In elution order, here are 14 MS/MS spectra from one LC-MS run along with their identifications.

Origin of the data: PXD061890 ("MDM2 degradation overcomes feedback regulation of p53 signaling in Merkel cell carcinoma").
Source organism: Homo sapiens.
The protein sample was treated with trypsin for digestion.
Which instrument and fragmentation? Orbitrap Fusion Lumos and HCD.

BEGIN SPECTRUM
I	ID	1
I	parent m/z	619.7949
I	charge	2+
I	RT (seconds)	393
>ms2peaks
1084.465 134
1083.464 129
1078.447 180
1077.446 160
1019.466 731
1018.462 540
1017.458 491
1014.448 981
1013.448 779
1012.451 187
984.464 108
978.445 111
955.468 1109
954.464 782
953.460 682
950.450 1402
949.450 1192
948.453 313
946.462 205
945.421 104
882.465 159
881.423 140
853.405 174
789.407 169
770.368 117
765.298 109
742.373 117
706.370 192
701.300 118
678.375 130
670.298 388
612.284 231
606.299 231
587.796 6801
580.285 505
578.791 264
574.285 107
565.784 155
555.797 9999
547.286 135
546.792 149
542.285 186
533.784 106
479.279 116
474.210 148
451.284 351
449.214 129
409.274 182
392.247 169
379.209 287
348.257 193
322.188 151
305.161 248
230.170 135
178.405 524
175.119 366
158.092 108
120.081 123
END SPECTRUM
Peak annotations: 175.119 [y1]; 322.188 [y2]; 392.247 [b1]; 479.279 [b2]; 770.368 [b5]; 158.092 [y1-NH3]; 305.161 [y2-NH3]; 706.370 [b5-CH4SO]; 853.405 [b6-CH4SO]; 451.284 [a2]; 742.373 [a5]; 587.796 [prec-CH4SO++]; 120.081 [F immonium]
Best match: [TMTpro]-SSM[Oxidation]GSM[Oxidation]FR
Estimated probability: 90%
Mods: a TMTpro tag on the N-terminus, oxidation on M3 and oxidation on M6
Elemental formula: C44[13C]7H84N12[15N]2O17S2
Error: -0.3 ppm
Intensity explained: 26%
Bonds covered: 5 of 7
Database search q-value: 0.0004

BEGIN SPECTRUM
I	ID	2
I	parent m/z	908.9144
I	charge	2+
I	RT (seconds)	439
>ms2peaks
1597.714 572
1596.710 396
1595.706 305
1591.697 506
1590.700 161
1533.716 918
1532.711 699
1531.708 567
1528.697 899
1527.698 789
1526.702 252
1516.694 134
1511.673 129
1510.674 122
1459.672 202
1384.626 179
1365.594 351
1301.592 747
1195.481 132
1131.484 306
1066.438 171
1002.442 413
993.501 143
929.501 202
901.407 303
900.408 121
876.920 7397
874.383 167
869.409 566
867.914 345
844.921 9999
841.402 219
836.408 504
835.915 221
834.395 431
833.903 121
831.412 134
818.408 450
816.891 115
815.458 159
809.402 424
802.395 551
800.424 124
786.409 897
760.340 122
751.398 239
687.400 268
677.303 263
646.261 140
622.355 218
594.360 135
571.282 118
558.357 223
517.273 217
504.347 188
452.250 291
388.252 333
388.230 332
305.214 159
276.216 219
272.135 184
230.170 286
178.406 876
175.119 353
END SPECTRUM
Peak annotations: 175.119 [y1]; 388.230 [y3]; 517.273 [y4]; 677.303 [y5]; 1066.438 [y8]; 1195.481 [y9]; 1365.594 [y11]; 452.250 [b1]; 622.355 [b3]; 751.398 [b4]; 993.501 [b6]; 272.135 [y2-NH3]; 760.340 [y6-CH4SO]; 874.383 [y7-CH4SO]; 1002.442 [y8-CH4SO]; 1131.484 [y9-CH4SO]; 1301.592 [y11-CH4SO]; 558.357 [b3-CH4SO]; 687.400 [b4-CH4SO]; 815.458 [b5-CH4SO]; 929.501 [b6-CH4SO]; 1510.674 [b10-H2O]; 594.360 [a3]; 876.920 [prec-CH4SO++]; 900.408 [prec-NH3++]; 305.214 [whole tag]; 1511.673 [b10-H2O 13C]
Best match: [TMTpro]-M[Oxidation]GIEQNM[Oxidation]C[Carbamidomethyl]EVNR
Estimated probability: 90%
Mods: a TMTpro tag on the N-terminus, oxidation on M1, oxidation on M7 and carbamidomethylation on C8
Elemental formula: C65[13C]7H122N20[15N]2O26S3
Error: -5.3 ppm
Intensity explained: 36%
Bonds covered: 8 of 11
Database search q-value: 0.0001

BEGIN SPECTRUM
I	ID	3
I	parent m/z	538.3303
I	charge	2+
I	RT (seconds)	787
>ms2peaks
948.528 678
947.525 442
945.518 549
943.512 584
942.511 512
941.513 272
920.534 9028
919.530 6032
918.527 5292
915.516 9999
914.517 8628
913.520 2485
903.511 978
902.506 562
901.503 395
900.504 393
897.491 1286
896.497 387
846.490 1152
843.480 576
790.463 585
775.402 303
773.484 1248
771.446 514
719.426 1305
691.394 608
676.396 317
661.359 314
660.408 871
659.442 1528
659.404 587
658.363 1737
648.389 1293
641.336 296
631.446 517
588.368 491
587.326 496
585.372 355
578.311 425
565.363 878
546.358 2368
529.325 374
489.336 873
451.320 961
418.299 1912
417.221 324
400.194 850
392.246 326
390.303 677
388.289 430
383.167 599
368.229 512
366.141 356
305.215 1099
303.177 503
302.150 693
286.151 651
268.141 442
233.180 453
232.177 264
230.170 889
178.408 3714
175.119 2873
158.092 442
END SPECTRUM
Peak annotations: 175.119 [y1]; 303.177 [y2]; 417.221 [y3]; 587.326 [y5]; 658.363 [y6]; 418.299 [b1]; 489.336 [b2]; 546.358 [b3]; 659.442 [b4]; 773.484 [b5]; 158.092 [y1-NH3]; 286.151 [y2-NH3]; 400.194 [y3-NH3]; 641.336 [y6-NH3]; 390.303 [a1]; 631.446 [a4]; 529.325 [prec-H2O++]; 305.215 [whole tag]
Best match: [TMTpro]-LAGLNQR
Estimated probability: 99%
Mods: a TMTpro tag on the N-terminus
Elemental formula: C40[13C]7H83N13[15N]2O13
Error: -0.9 ppm
Intensity explained: 21%
Bonds covered: 6 of 6
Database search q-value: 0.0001

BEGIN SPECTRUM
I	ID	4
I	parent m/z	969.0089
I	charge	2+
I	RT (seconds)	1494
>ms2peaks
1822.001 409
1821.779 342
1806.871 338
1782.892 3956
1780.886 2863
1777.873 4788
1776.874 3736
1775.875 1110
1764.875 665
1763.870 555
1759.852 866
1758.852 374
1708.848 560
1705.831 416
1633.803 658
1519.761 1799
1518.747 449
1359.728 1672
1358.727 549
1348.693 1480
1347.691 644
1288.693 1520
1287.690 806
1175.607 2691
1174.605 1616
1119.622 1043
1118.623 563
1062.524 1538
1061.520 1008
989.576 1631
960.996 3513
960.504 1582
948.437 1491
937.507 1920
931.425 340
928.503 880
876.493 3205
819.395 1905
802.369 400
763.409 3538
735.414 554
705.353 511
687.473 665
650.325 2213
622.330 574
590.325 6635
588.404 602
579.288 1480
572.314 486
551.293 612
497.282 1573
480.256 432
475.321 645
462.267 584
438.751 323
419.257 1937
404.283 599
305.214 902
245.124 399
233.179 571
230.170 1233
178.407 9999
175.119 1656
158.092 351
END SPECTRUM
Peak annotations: 175.119 [y1]; 462.267 [y4]; 590.325 [y5]; 705.353 [y6]; 819.395 [y7]; 948.437 [y8]; 1061.520 [y9]; 1174.605 [y10]; 1287.690 [y11]; 1358.727 [y12]; 1518.747 [y13]; 419.257 [b1]; 579.288 [b2]; 650.325 [b3]; 763.409 [b4]; 876.493 [b5]; 989.576 [b6]; 1118.623 [b7]; 1347.691 [b9]; 158.092 [y1-NH3]; 245.124 [y2-NH3]; 572.314 [y5-H2O]; 802.369 [y7-NH3]; 551.293 [a2]; 622.330 [a3]; 735.414 [a4]; 305.214 [whole tag]
Best match: [TMTpro]-NC[Carbamidomethyl]AILIENDQSISR
Estimated probability: 99%
Mods: a TMTpro tag on the N-terminus and carbamidomethylation on C2
Elemental formula: C74[13C]7H138N22[15N]2O28S
Error: +1.2 ppm
Intensity explained: 39%
Bonds covered: 11 of 13
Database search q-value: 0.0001

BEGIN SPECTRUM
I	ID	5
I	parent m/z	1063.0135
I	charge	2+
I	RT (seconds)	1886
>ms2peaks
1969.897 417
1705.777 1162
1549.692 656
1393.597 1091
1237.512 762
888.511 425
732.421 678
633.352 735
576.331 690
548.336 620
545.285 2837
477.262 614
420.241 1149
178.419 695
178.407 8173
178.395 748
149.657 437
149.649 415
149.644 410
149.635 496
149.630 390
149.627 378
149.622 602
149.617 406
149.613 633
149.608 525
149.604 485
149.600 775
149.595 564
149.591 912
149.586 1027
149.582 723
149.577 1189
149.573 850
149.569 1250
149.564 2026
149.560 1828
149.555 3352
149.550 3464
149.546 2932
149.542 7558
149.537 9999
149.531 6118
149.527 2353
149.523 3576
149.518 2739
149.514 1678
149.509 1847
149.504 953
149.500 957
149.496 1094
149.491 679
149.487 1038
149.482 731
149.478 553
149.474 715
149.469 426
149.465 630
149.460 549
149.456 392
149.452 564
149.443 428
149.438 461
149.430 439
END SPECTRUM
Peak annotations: 545.285 [y4]; 1237.512 [y10]; 1393.597 [y12]; 1549.692 [y14]; 1705.777 [y16]; 420.241 [b1]; 477.262 [b2]; 576.331 [b3]; 633.352 [b4]; 732.421 [b5]; 888.511 [b7]; 548.336 [a3]
Best match: [TMTpro]-DGVGVGVSC[Carbamidomethyl]MAQDC[Carbamidomethyl]PLR
Estimated probability: 90%
Mods: a TMTpro tag on the N-terminus, carbamidomethylation on C9 and carbamidomethylation on C14
Elemental formula: C80[13C]7H146N24[15N]2O29S3
Error: +1.8 ppm
Intensity explained: 12%
Bonds covered: 7 of 16
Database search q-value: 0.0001

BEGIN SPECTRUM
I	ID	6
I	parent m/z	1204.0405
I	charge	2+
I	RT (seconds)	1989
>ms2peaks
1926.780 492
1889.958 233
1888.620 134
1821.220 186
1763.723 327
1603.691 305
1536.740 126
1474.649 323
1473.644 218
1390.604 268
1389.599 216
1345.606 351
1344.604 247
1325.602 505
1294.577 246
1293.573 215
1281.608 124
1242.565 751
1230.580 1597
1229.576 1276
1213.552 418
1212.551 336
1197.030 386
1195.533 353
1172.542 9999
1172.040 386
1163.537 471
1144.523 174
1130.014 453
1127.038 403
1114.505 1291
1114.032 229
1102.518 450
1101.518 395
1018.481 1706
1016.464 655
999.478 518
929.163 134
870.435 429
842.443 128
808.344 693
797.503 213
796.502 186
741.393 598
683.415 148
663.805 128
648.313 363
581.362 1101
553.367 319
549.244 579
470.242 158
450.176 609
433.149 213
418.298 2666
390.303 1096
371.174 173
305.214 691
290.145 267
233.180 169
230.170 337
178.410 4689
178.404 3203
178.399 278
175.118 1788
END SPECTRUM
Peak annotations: 175.118 [y1]; 290.145 [y2]; 450.176 [y3]; 549.244 [y4]; 648.313 [y5]; 808.344 [y6]; 1018.481 [y8]; 1293.573 [y10]; 418.298 [b1]; 581.362 [b2]; 741.393 [b3]; 870.435 [b4]; 999.478 [b5]; 1114.505 [b6]; 1242.565 [b7]; 1389.599 [b8]; 433.149 [y3-NH3]; 1101.518 [y9-CH4SO]; 1229.576 [y10-CH4SO]; 1344.604 [y11-CH4SO]; 1473.644 [y12-CH4SO]; 1325.602 [b8-CH4SO]; 390.303 [a1]; 553.367 [a2]; 842.443 [a4]; 1172.040 [prec-CH4SO++]; 1195.533 [prec-NH3++]; 371.174 [int. PIC[Carbamidomethyl]]; 470.242 [int. PIC[Carbamidomethyl]V]; 305.214 [whole tag]; 1102.518 [y9-CH4SO 13C]; 1230.580 [y10-CH4SO 13C]; 1294.577 [y10 13C]; 1345.606 [y11-CH4SO 13C]; 1390.604 [b8 13C]; 1474.649 [y12-CH4SO 13C]
Best match: [TMTpro]-LYC[Carbamidomethyl]EEDQM[Oxidation]PIC[Carbamidomethyl]VVC[Carbamidomethyl]DR
Estimated probability: 99%
Mods: a TMTpro tag on the N-terminus, carbamidomethylation on C3, oxidation on M8, carbamidomethylation on C11 and carbamidomethylation on C14
Elemental formula: C93[13C]7H160N24[15N]2O34S4
Error: +0.7 ppm
Intensity explained: 48%
Bonds covered: 14 of 15
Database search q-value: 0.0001

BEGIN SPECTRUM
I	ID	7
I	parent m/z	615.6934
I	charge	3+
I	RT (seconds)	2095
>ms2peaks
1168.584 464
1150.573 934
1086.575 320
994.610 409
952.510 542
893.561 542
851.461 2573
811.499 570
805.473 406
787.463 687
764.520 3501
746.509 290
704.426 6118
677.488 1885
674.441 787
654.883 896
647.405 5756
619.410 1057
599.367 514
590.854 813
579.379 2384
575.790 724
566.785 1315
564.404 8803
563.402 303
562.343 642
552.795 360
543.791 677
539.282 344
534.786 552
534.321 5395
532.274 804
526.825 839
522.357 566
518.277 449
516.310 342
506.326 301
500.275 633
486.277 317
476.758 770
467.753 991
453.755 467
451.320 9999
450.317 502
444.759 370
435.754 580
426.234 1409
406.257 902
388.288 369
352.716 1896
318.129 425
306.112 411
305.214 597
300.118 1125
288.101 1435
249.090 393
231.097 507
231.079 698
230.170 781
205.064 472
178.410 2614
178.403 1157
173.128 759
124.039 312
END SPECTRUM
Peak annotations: 451.320 [y1]; 564.404 [y2]; 677.488 [y3]; 764.520 [y4]; 893.561 [y5]; 994.610 [y6]; 534.321 [b2]; 647.405 [b3]; 704.426 [b4]; 851.461 [b5]; 952.510 [b6]; 1168.584 [b8]; 746.509 [y4-H2O]; 516.310 [b2-H2O]; 787.463 [b5-CH4SO]; 1150.573 [b8-H2O]; 506.326 [a2]; 619.410 [a3]; 205.064 [int. GM[Oxidation]]; 231.079 [int. M[Oxidation]T-H2O]; 231.097 [int. TE]; 249.090 [int. M[Oxidation]T]; 288.101 [int. GM[Oxidation]T-H2O]; 300.118 [int. TES-H2O]; 306.112 [int. GM[Oxidation]T]; 318.129 [int. TES]; 305.214 [whole tag]
Best match: [TMTpro]-TQIGM[Oxidation]TESLLK[TMTpro]
Estimated probability: 99%
Mods: a TMTpro tag on the N-terminus, oxidation on M5 and a TMTpro tag on K11
Elemental formula: C68[13C]14H143N15[15N]4O25S
Error: +0.5 ppm
Intensity explained: 66%
Bonds covered: 9 of 10
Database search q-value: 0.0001

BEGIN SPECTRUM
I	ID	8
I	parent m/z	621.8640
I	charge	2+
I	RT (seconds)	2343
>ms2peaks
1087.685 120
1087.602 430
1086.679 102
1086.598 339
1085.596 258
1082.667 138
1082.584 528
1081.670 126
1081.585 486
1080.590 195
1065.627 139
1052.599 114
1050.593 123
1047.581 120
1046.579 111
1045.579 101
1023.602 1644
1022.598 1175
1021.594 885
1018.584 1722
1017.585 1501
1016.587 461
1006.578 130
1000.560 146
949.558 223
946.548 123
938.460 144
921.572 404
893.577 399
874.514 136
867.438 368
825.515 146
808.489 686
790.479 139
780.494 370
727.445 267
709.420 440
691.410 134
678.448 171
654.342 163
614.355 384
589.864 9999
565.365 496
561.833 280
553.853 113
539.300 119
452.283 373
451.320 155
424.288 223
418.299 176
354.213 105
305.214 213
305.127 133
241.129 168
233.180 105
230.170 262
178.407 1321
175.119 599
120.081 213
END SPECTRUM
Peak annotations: 175.119 [y1]; 452.283 [b1]; 565.365 [b2]; 709.420 [b4]; 808.489 [b5]; 921.572 [b6]; 305.127 [y2-NH3]; 727.445 [y7-CH4SO]; 691.410 [b4-H2O]; 790.479 [b5-H2O]; 1050.593 [b7-H2O]; 424.288 [a1]; 780.494 [a5]; 893.577 [a6]; 589.864 [prec-CH4SO++]; 120.081 [F immonium]; 305.214 [whole tag]
Best match: [TMTpro]-FLGSVIM[Oxidation]R
Estimated probability: 90%
Mods: a TMTpro tag on the N-terminus and oxidation on M7
Elemental formula: C50[13C]7H96N12[15N]2O14S
Error: +0.6 ppm
Intensity explained: 49%
Bonds covered: 6 of 7
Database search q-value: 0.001

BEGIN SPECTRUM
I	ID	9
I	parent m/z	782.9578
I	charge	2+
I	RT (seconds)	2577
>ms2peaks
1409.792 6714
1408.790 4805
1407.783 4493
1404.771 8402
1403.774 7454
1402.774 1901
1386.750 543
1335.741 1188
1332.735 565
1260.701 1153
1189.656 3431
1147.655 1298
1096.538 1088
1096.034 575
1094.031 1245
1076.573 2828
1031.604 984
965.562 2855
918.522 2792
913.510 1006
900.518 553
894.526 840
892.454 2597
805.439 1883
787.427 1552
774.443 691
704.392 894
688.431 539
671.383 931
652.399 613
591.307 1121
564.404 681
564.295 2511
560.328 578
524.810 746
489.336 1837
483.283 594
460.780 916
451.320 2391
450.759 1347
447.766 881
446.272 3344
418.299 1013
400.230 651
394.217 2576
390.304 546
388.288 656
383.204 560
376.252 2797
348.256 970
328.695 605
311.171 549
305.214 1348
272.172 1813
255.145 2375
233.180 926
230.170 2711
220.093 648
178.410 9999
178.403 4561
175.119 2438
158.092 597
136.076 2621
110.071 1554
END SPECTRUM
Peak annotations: 175.119 [y1]; 272.172 [y2]; 400.230 [y3]; 671.383 [y6]; 913.510 [y8]; 1076.573 [y9]; 1189.656 [y10]; 376.252 [b1]; 489.336 [b2]; 652.399 [b3]; 894.526 [b5]; 965.562 [b6]; 158.092 [y1-NH3]; 255.145 [y2-NH3]; 383.204 [y3-NH3]; 348.256 [a1]; 774.443 [prec-NH3++]; 136.076 [Y immonium]; 305.214 [whole tag]
Best match: [TMTpro]-AIYELAISQPR
Estimated probability: 99%
Mods: a TMTpro tag on the N-terminus
Elemental formula: C65[13C]7H118N16[15N]2O20
Error: +4.2 ppm
Intensity explained: 25%
Bonds covered: 8 of 10
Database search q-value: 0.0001

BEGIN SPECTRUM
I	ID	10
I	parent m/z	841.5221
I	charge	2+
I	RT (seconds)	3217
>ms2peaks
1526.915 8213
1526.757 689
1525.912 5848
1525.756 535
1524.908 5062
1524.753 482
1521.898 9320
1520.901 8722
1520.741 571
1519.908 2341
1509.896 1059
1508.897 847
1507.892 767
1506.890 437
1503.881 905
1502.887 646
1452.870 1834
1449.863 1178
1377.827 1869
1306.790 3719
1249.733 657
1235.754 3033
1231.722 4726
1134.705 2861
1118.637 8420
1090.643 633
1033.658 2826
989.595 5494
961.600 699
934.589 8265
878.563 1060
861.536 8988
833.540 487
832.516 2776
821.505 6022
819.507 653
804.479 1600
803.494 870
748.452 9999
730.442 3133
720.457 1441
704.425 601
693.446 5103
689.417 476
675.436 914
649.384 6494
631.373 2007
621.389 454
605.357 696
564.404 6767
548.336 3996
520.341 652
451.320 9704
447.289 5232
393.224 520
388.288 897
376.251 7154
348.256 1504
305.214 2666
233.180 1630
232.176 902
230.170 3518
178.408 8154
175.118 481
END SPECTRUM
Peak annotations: 451.320 [y1]; 564.404 [y2]; 693.446 [y3]; 821.505 [y4]; 934.589 [y5]; 1033.658 [y6]; 1134.705 [y7]; 1235.754 [y8]; 1306.790 [y9]; 376.251 [b1]; 447.289 [b2]; 548.336 [b3]; 649.384 [b4]; 748.452 [b5]; 861.536 [b6]; 989.595 [b7]; 1118.637 [b8]; 1231.722 [b9]; 675.436 [y3-H2O]; 803.494 [y4-H2O]; 804.479 [y4-NH3]; 631.373 [b4-H2O]; 730.442 [b5-H2O]; 348.256 [a1]; 520.341 [a3]; 621.389 [a4]; 720.457 [a5]; 833.540 [a6]; 961.600 [a7]; 1090.643 [a8]; 832.516 [prec-H2O++]; 305.214 [whole tag]
Best match: [TMTpro]-AATTVLQELK[TMTpro]
Estimated probability: 99%
Mods: a TMTpro tag on the N-terminus and a TMTpro tag on K10
Elemental formula: C63[13C]14H134N14[15N]4O22
Error: +1.5 ppm
Intensity explained: 64%
Bonds covered: 9 of 9
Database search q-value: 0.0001

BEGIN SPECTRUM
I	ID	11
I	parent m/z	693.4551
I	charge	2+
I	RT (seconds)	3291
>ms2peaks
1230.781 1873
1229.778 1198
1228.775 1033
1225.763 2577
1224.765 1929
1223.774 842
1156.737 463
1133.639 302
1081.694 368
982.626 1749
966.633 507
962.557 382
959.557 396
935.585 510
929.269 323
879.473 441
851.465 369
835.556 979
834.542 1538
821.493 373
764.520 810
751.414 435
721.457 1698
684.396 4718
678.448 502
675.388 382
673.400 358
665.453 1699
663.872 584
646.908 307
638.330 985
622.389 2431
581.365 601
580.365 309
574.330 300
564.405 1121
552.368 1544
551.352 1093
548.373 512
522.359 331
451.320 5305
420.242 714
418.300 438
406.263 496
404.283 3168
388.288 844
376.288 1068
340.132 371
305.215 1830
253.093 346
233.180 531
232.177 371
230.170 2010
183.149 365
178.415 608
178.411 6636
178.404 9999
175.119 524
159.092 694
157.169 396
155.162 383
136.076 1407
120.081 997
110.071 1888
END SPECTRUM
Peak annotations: 451.320 [y1]; 552.368 [y2]; 665.453 [y3]; 764.520 [y4]; 835.556 [y5]; 982.626 [y6]; 404.283 [b1]; 551.352 [b2]; 622.389 [b3]; 721.457 [b4]; 834.542 [b5]; 935.585 [b6]; 376.288 [a1]; 120.081 [F immonium]; 305.215 [whole tag]
Best match: [TMTpro]-VFAVITK[TMTpro]
Estimated probability: 99%
Mods: a TMTpro tag on the N-terminus and a TMTpro tag on K7
Elemental formula: C54[13C]14H114N10[15N]4O15
Error: +1.2 ppm
Intensity explained: 33%
Bonds covered: 6 of 6
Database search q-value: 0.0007

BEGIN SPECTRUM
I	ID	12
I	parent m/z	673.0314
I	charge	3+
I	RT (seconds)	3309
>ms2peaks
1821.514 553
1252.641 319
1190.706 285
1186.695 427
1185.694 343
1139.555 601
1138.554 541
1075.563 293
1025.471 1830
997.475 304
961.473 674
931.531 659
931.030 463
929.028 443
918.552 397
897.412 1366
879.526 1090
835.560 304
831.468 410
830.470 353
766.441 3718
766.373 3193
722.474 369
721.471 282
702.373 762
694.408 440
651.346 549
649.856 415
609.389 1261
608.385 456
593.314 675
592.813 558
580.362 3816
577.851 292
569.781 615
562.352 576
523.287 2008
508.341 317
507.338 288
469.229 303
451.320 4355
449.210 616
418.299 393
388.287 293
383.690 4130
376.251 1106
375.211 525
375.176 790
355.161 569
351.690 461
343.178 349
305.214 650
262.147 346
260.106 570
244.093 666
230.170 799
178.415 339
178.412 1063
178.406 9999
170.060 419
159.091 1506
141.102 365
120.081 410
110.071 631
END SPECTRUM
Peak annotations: 451.320 [y1]; 580.362 [y2]; 766.441 [y3]; 879.526 [y4]; 376.251 [b1]; 523.287 [b2]; 651.346 [b3]; 766.373 [b4]; 897.412 [b5]; 1025.471 [b6]; 1138.554 [b7]; 562.352 [y2-H2O]; 375.211 [y3-NH3++]; 702.373 [b4-CH4SO]; 961.473 [b6-CH4SO]; 997.475 [a6]; 244.093 [int. QD]; 260.106 [int. MQ]; 159.091 [W immonium]; 305.214 [whole tag]; 1139.555 [b7 13C]
Best match: [TMTpro]-AM[Oxidation]QDMQLLWEK[TMTpro]
Estimated probability: 99%
Mods: a TMTpro tag on the N-terminus, oxidation on M2 and a TMTpro tag on K11
Elemental formula: C77[13C]14H147N17[15N]4O25S2
Error: +2.7 ppm
Intensity explained: 48%
Bonds covered: 10 of 10
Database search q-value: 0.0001

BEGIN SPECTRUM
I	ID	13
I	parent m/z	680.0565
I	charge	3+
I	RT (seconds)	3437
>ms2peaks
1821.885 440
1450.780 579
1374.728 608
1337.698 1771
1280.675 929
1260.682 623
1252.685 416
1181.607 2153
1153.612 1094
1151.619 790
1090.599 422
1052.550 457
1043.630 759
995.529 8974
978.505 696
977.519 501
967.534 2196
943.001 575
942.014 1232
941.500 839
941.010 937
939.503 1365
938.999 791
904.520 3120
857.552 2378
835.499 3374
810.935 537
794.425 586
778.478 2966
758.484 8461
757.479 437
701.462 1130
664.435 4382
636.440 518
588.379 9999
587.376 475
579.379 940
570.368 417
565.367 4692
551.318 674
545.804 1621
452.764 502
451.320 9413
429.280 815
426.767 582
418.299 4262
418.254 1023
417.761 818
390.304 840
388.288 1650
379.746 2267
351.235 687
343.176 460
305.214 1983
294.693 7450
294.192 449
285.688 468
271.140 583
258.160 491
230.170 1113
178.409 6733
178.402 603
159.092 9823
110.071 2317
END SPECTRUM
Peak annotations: 451.320 [y1]; 588.379 [y2]; 294.693 [y2++]; 701.462 [y3]; 351.235 [y3++]; 758.484 [y4]; 379.746 [y4++]; 857.552 [y5]; 429.280 [y5++]; 1043.630 [y6]; 1260.682 [y8]; 1374.728 [y9]; 810.935 [y11++]; 418.299 [b1]; 565.367 [b2]; 664.435 [b3]; 778.478 [b4]; 835.499 [b5]; 995.529 [b6]; 1181.607 [b7]; 1280.675 [b8]; 1337.698 [b9]; 1450.780 [b10]; 794.425 [b11++]; 570.368 [y2-H2O]; 977.519 [b6-H2O]; 978.505 [b6-NH3]; 390.304 [a1]; 636.440 [a3]; 967.534 [a6]; 1153.612 [a7]; 1252.685 [a8]; 271.140 [int. VNG]; 343.176 [int. WVG]; 110.071 [H immonium]; 159.092 [W immonium]; 305.214 [whole tag]
Best match: [TMTpro]-IFVNGC[Carbamidomethyl]WVGIHK[TMTpro]
Estimated probability: 99%
Mods: a TMTpro tag on the N-terminus, carbamidomethylation on C6 and a TMTpro tag on K12
Elemental formula: C83[13C]14H150N20[15N]4O21S
Error: -0.1 ppm
Intensity explained: 77%
Bonds covered: 11 of 11
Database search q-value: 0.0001

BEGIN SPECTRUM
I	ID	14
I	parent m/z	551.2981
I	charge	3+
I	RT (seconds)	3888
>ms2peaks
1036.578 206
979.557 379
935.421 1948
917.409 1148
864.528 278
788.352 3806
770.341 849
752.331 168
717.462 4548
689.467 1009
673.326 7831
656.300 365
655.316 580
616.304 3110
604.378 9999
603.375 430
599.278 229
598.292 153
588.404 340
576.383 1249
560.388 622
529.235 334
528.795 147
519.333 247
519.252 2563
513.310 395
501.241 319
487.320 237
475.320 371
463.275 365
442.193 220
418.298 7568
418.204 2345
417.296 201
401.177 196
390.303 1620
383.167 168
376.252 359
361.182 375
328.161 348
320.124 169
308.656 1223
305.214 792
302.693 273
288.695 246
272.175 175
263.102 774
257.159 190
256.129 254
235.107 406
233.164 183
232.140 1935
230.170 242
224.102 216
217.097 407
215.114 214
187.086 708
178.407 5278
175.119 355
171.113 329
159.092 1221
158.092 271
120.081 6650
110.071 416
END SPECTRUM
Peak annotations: 175.119 [y1]; 232.140 [y2]; 361.182 [y3]; 418.204 [y4]; 519.252 [y5]; 616.304 [y6]; 308.656 [y6++]; 673.326 [y7]; 788.352 [y8]; 935.421 [y9]; 418.298 [b1]; 604.378 [b2]; 717.462 [b3]; 864.528 [b4]; 979.557 [b5]; 1036.578 [b6]; 158.092 [y1-NH3]; 215.114 [y2-NH3]; 401.177 [y4-NH3]; 501.241 [y5-H2O]; 598.292 [y6-H2O]; 599.278 [y6-NH3]; 655.316 [y7-H2O]; 656.300 [y7-NH3]; 328.161 [y7-H2O++]; 770.341 [y8-H2O]; 917.409 [y9-H2O]; 390.303 [a1]; 576.383 [a2]; 689.467 [a3]; 235.107 [int. FD-CO]; 256.129 [int. GPT]; 263.102 [int. FD]; 320.124 [int. FDG]; 442.193 [int. PTGEG]; 120.081 [F immonium]; 159.092 [W immonium]; 305.214 [whole tag]
Best match: [TMTpro]-IWIFDGPTGEGR
Estimated probability: 99%
Mods: a TMTpro tag on the N-terminus
Elemental formula: C70[13C]7H115N17[15N]2O21
Error: +2.1 ppm
Intensity explained: 84%
Bonds covered: 11 of 11
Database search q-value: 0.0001